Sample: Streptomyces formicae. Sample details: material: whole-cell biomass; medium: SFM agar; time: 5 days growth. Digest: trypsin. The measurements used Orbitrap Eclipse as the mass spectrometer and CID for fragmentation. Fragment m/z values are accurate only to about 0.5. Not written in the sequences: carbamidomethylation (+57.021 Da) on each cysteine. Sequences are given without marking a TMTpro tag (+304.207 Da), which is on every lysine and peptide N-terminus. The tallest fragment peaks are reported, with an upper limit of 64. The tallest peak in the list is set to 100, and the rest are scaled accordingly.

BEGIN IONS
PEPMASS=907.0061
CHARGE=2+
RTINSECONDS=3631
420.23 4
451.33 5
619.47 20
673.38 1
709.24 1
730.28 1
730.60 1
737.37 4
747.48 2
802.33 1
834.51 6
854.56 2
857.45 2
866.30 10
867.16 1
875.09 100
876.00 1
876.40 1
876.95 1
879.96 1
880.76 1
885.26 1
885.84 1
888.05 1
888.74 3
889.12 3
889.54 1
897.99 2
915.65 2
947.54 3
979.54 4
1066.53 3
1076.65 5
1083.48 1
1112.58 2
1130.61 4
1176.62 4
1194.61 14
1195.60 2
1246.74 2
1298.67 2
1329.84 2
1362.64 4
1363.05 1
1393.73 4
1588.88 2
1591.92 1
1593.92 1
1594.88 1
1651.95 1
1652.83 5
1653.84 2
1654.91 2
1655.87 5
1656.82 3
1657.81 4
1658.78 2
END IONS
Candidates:
- DM[Oxidation]GIELSQPAK (99%)
PTMs: oxidation on M2 | Molecular formula: C66[13C]14H135N15[15N]4O25S | Bonds covered: 7 of 10 | Protein match: ATP-dependent Clp protease, ATP-binding subunit ClpC (KY5_4488, A0A291QDC0) | Residues: 743-753 | Precursor neutral mass: 1811.998 Da
Peak annotations: 619.47 (y3), 1194.61 (b8), 866.30 (b5), 834.51 (y5), 1076.65 (y7), 451.33 (y1), 1176.62 (b8-H2O), 1393.73 (y10), 979.54 (b6), 420.23 (b1), 737.37 (b4), 1362.64 (b10), 1066.53 (b7), 947.54 (y6), 1195.60 (b8+i), 897.99 (precursor-H2O^2), 747.48 (y4), 867.16 (b5+i)